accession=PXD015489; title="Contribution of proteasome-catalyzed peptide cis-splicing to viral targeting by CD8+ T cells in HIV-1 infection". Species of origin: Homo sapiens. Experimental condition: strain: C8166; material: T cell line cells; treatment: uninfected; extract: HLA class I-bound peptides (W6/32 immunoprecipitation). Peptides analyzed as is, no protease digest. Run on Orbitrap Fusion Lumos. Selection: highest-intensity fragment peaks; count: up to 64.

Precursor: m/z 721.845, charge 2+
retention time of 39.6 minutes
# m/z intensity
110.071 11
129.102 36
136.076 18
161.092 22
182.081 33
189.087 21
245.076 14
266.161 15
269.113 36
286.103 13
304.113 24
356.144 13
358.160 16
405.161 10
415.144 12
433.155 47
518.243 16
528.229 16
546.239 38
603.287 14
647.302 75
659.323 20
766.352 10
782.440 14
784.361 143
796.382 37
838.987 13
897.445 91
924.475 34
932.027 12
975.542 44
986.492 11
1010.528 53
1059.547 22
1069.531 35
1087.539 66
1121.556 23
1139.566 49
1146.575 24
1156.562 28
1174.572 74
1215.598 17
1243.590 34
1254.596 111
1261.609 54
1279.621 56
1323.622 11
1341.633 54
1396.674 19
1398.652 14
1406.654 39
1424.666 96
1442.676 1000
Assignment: TSDELLHKYSSY
How sure: 0.99
Modifications: none; Elemental formula: C64H95N15O23; Calculated mass: 1441.6725 Da; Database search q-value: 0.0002; Protein's organism: Homo sapiens; Order not fixed by the main ion series: none
Ions assigned: imm. H (110.071); imm. Y (136.076); a2 (161.092); y1 (182.081); b2 (189.087); int. DE (245.076); int. HK (266.161); y2 (269.113); b3-H2O (286.103); b3 (304.113); y3 (356.144); int. DEL (358.160); a4 (405.161); b4-H2O (415.144); b4 (433.155); a5 (518.243); b5-H2O (528.229); b5 (546.239); y5 (647.302); b6 (659.323); y6-H2O (766.352); y6 (784.361); b7 (796.382); y7 (897.445); b8 (924.475); y8 (1010.528); a9 (1059.547); b9-H2O (1069.531); b9 (1087.539); y9-H2O (1121.556); y9 (1139.566); a10 (1146.575); b10-H2O (1156.562); b10 (1174.572); b11-H2O (1243.590); y10 (1254.596); b11 (1261.609); y11-H2O (1323.622); y11 (1341.633); prec (1442.676)